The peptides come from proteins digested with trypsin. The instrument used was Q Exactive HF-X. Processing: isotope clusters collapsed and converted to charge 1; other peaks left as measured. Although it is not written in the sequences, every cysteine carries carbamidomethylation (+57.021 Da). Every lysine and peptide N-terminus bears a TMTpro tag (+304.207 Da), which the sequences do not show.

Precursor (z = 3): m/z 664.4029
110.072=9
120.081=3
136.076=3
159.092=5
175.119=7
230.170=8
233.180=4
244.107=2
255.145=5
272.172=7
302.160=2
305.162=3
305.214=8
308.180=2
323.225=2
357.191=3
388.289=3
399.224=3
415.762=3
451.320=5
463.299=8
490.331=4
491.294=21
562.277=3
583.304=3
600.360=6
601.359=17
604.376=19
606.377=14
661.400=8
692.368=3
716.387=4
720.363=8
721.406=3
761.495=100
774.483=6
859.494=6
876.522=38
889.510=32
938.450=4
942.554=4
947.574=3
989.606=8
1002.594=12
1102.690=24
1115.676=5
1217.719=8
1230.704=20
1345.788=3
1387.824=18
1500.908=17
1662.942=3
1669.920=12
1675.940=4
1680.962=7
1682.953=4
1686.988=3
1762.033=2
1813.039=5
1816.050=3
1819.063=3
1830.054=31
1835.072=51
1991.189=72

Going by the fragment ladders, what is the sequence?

Precursor: m/z 664.4029; charge: 3+; neutral mass: 1990.187 Da.

Stepping through the y ions from the C-terminus, beginning from water plus a proton (19.018):
y1 175.119: +156.101 = R
y2 272.172: +97.053 = P
y4 761.495: +489.323 = possibly G + K(+304.21)
y5 876.522: +115.027 = a gap consistent with D
y6 989.606: +113.084 = L/I
y7 1102.690: +113.084 = L/I
y8 1217.719: +115.029 = D
y10 1387.824: +170.105 = possibly A + V, or G + L/I
y11 1500.908: +113.084 = L/I
Taking the last y ion from MH+ leaves 490.29 = W with the terminal +304.21

Stepping through the b ions from the N-terminus, beginning from a proton (1.007):
b1 491.294: +490.287 = W with the terminal +304.21
b2 604.376: +113.082 = L/I
b3 661.400: +57.024 = G
b4 774.483: +113.083 = L/I
b5 889.510: +115.027 = D
b6 1002.594: +113.084 = L/I
b7 1115.676: +113.082 = L/I
b8 1230.704: +115.028 = a gap consistent with D

Sequence with mass gaps: WLGLDLL[gap 115.028][gap 489.323]PR. L stands for leucine or isoleucine, which have the same mass.

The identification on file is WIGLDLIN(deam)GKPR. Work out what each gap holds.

Gap 115.028 -> N(deam) (115.027)
Gap 489.323 -> GK(tmtpro) (489.324)
Its calculated mass is 1990.186 Da, and the precursor gives 1990.187.

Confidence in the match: 99%
Fragment annotation: immonium W at 159.09 | y1 at 175.12 | y2-NH3 at 255.15 | y2 at 272.17 | tag ion at 305.21 | IGLD internal at 399.22 | a1 at 463.30 | GK internal at 490.33 | b1 at 491.29 | y8-H2O++ at 600.36 | b2 at 604.38 | b3 at 661.40 | y4 at 761.50 | b4 at 774.48 | y5-NH3 at 859.49 | y5 at 876.52 | b5 at 889.51 | y6 at 989.61 | b6 at 1002.59 | y7 at 1102.69 | b7 at 1115.68 | y8 at 1217.72 | b8 at 1230.70 | y10 at 1387.82 | y11 at 1500.91 | p at 1991.19